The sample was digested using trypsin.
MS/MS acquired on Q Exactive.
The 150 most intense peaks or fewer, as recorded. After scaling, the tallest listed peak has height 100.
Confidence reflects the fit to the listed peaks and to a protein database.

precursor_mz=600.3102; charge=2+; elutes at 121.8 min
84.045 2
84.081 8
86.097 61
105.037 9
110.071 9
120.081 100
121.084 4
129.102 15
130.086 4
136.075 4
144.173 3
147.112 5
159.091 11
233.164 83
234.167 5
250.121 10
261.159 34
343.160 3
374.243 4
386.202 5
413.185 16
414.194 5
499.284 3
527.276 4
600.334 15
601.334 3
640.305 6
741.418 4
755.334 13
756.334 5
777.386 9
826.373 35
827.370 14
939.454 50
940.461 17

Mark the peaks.
84.081 K-17 immonium; 86.097 L/I immonium; 120.081 F immonium; 121.084 F immonium+i; 129.102 y1-18; 130.086 y1-17; 136.075 Y immonium; 147.112 y1; 233.164 a2; 234.167 a2+i; 250.121 y2; 261.159 b2; 343.160 DNL internal; 374.243 b3; 413.185 y3; 414.194 LADN internal; 640.305 y5; 755.334 y6; 756.334 y6+i; 826.373 y7; 827.370 y7+i; 939.454 y8; 940.461 y8+i

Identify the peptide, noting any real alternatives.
{"FLLADNLYCK": "firm"}

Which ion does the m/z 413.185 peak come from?
m/z 413.185 corresponds to y3, i.e. the last 3 residues (YCK), charge 1+.

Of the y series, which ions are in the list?
y1, y2, y3, y5, y6, y7 and y8.

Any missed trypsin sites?
None present.